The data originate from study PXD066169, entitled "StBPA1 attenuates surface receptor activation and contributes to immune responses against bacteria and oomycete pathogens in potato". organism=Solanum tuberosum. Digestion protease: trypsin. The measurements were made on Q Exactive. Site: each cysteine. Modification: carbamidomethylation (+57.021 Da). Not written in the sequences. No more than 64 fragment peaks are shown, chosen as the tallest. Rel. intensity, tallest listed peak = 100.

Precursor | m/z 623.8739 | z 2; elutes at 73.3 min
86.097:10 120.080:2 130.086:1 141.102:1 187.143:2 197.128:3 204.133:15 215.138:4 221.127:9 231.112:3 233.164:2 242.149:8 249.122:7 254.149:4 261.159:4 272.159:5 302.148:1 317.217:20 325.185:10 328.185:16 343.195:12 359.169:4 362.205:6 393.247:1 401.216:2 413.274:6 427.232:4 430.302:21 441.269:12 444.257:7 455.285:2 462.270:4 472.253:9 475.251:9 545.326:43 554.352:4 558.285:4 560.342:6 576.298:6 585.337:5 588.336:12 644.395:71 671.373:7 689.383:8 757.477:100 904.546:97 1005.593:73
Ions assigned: no ion series assigned
Best candidate: unassigned
Measured neutral mass: 1245.733 Da